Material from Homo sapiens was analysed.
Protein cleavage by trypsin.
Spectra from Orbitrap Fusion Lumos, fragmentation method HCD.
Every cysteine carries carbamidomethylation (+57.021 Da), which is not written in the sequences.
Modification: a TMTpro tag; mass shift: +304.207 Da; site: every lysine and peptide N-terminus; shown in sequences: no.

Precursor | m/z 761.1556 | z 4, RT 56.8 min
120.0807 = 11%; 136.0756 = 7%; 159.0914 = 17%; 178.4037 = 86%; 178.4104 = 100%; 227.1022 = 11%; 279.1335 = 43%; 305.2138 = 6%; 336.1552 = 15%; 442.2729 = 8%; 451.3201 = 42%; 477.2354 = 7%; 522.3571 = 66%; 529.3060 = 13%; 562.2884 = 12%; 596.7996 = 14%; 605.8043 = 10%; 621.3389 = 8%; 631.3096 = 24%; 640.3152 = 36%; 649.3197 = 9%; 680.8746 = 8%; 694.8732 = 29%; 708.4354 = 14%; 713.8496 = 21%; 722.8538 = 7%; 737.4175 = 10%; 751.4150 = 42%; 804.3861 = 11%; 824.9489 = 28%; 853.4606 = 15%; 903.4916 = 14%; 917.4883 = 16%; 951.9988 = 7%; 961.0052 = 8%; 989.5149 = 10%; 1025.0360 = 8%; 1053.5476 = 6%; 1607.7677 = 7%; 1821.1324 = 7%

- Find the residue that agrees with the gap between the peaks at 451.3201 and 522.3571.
  A residue mass of 71.0371, that of alanine (A), matches the observed gap of 71.0370.

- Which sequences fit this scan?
  GHLFRPDNFIFGQSGAGNNWAK
How sure: almost certain, 98%

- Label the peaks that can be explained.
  [(120.08, "imm. F"), (159.09, "imm. W"), (305.21, "cleaved tag"), (451.32, "y1"), (522.36, "y2"), (621.34, "b8++"), (694.87, "b9++"), (708.44, "y3"), (751.42, "b10++"), (824.95, "b11++"), (853.46, "b12++"), (917.49, "b13++"), (952.00, "b14-H2O++"), (961.01, "b14++"), (989.51, "b15++"), (1025.04, "b16++"), (1053.55, "b17++")]

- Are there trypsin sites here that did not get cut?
  Zero missed sites.

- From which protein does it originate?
  Tubulin beta-3 chain (TUBB3, Q13509), residues 82 to 103.

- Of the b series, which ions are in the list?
  b8, b9, b10, b11, b12, b13, b14, b15, b16 and b17.